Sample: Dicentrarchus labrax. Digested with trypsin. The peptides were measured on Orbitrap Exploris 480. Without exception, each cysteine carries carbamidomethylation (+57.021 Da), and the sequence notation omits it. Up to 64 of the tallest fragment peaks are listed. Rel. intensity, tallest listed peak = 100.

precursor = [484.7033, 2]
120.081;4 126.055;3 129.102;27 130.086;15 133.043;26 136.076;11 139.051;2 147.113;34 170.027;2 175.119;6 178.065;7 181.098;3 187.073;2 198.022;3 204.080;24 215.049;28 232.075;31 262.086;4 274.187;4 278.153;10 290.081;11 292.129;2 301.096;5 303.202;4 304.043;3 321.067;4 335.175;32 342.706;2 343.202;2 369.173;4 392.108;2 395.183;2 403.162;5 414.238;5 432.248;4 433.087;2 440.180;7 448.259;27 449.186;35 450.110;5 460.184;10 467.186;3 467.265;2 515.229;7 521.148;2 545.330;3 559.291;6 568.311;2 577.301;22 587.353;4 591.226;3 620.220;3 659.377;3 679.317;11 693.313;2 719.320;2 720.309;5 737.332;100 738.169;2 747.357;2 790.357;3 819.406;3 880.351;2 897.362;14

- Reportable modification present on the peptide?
  No reportable modification.

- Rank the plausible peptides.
  ACCELGMK
Probability: 0.99

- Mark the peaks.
  - y1-H2O, 129.102
- y1-NH3, 130.086
- immonium C(cam), 133.043
- y1, 147.113
- a2, 204.080
- b2, 232.075
- internal CE-CO, 262.086
- y2, 278.153
- internal CE, 290.081
- internal CC, 321.067
- y3, 335.175
- y6(2+), 369.173
- b3, 392.108
- internal CEL, 403.162
- y7-H2O(2+), 440.180
- y4, 448.259
- y7(2+), 449.186
- internal CCE, 450.110
- internal CELG, 460.184
- b4, 521.148
- y5-H2O, 559.291
- y5, 577.301
- y6-H2O, 719.320
- y6-NH3, 720.309
- y6, 737.332
- y7, 897.362
Probably mixed in: KVDAAM[Oxidation]CNIEGVK, 3+, precursor 484.24. Ions: y3 303.202, b4 414.238, y4 432.248, y5 545.330, y6 659.377, y7 819.406